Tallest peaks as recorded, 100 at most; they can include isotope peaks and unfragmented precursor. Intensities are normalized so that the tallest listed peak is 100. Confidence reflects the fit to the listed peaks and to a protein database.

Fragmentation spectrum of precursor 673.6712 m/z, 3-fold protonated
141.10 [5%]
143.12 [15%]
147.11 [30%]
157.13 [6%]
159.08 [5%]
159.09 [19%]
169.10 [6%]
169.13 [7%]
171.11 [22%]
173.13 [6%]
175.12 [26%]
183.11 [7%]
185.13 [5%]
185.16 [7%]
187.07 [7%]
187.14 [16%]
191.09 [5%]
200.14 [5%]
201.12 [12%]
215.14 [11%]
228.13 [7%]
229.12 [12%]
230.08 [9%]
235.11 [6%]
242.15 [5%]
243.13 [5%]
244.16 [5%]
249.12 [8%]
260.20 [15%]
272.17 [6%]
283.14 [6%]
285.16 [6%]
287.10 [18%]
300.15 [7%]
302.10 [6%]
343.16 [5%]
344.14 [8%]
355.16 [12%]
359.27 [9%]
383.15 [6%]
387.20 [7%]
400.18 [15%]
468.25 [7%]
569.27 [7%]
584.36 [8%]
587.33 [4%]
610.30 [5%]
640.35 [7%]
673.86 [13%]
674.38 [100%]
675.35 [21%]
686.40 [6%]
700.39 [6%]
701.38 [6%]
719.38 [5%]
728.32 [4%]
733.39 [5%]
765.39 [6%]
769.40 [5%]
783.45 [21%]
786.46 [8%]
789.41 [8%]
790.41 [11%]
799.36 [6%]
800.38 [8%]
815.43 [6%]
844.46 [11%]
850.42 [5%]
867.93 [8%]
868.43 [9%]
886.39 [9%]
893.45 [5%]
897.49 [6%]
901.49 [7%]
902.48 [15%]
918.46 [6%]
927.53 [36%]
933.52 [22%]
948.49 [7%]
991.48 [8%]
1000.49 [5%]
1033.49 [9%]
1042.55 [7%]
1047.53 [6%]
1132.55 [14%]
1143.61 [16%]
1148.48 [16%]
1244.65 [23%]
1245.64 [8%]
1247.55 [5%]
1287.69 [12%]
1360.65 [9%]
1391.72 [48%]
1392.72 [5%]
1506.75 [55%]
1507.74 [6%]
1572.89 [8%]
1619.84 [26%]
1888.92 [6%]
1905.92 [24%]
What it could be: {"LGNDLDFTTDARPEDVLK": "99%"}
Modified residues: none
Formula: C87H139N23O32
Precursor mass error: -1.9 ppm
Explained intensity: 36%
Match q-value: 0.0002
Protein match: CCA-adding enzyme (cca, A0ABY3Z3M4)
Protein positions: 70-87
Order not shown by the fragments: A11-R12, P13-D15
Peak annotations: a2 (143.12), y1 (147.11), b2 (171.11), y2 (260.20), b3 (285.16), GND internal (287.10), NDL internal (343.16), DLD internal (344.14), y3 (359.27), b4-NH3 (383.15), b4 (400.18), y6 (700.39), y15++ (867.93), y8 (927.53), y9 (1042.55), y10 (1143.61), y11 (1244.65), y12 (1391.72), y12 isotope (1392.72), y13 (1506.75), y13 isotope (1507.74), y14 (1619.84), y17-NH3 (1888.92), y17 (1905.92)

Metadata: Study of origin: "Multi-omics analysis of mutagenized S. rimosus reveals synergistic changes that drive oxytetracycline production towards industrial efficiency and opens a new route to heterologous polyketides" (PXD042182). The origin of the sample is Streptomyces rimosus subsp. rimosus. Experimental condition: material: cells. For digestion, trypsin was used. Analysis was carried out on Q Exactive HF. Peaks come from MaxQuant's processed lists, in which most multiply charged fragments are given as 1+.